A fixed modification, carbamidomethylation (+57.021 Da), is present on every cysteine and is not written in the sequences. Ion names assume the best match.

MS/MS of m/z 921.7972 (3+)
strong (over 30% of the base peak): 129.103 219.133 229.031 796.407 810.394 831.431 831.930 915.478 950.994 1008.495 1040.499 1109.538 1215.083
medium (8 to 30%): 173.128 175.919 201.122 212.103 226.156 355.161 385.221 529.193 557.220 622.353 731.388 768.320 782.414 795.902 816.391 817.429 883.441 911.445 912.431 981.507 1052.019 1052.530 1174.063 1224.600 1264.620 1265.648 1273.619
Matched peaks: y2+ +TV = 219.133, b4+ = 385.221, b9+ = 782.414, b10+ +E = 911.445, b11+ +E = 1040.499, b13+ +PK = 1265.648, b15++ +PV = 731.388, b16++ +E = 795.902, b17++ +A = 831.431, b19++ +PA = 915.478, b20++ +A = 950.994, y2-H2O+ = 201.122, y26-H2O++ = 1273.619, b25-NH3++ = 1215.083, b26-NH3++ = 1264.620, int PK = 226.156, int PKPVEA = 622.353, b16++ iso1 = 796.407, b17++ iso1 = 831.930
Possible sequences:
1. KAQGPAASAEEPKPVEAPAANSDQTVTV	probable, 90%
PTMs: none
Chemical formula: C117H191N33O44
Theoretical neutral mass: 2762.3723 Da
Precursor mass error: -0.9 ppm
Share of listed intensity explained: 56%
Cleavages seen: 11 of 27
Source protein: Brain acid soluble protein 1 (BASP1, P80723)
Location: 198-225
Taxon: Homo sapiens
Observed mass: 2762.370 Da

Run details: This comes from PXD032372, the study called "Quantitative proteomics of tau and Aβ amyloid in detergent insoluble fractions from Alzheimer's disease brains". The sample was obtained from Homo sapiens. The sample: material: frontal cortex; clinical group: Alzheimer's disease. The enzyme used for digestion was Lys-N. Instrument = Orbitrap Eclipse; fragmentation = HCD.